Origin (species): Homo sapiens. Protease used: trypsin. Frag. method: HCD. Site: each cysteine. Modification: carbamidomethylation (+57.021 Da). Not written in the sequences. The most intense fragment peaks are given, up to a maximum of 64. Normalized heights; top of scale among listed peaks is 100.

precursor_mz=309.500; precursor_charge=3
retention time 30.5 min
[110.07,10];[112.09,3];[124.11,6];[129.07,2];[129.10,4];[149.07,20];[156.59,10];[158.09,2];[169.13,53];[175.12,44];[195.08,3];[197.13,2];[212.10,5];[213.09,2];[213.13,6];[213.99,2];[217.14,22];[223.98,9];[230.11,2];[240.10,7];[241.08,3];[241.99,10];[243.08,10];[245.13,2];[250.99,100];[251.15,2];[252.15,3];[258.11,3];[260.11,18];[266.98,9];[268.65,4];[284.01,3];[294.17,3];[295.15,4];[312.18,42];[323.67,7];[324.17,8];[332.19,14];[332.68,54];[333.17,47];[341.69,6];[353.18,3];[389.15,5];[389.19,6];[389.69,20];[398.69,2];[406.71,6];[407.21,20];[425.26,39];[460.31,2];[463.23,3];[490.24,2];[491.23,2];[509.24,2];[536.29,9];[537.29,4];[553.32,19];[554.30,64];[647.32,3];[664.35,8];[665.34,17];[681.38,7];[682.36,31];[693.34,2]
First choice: LMQQ(deam)LHR (prob. 80%); LMQ(deam)QLHR (prob. 20%)
Positional isomers that this scan does not fully resolve.
From protein: Mucin-20 (MUC20, Q8N307) | Position in protein: 684-690 | Taxon: Homo sapiens | Observed mass: 925.478 Da
Fragment matches under the best match: 110.07 [Imm-H]; 112.09 [Imm-R-NH3]; 156.59 [y2++]; 158.09 [y1-NH3]; 175.12 [y1]; 213.13 [y3++]; 217.14 [a2]; 230.11 [internal QQ(deam)-CO]; 245.13 [b2]; 251.15 [internal LH]; 258.11 [internal QQ(deam)]; 260.11 [internal MQ]; 294.17 [y2-H2O]; 295.15 [y2-NH3]; 312.18 [y2]; 333.17 [y5-NH3++]; 341.69 [y5++]; 389.15 [internal MQQ(deam)]; 398.69 [y6-NH3++]; 407.21 [y6++]; 425.26 [y3]; 536.29 [y4-H2O]; 554.30 [y4]; 665.34 [y5-NH3]; 682.36 [y5]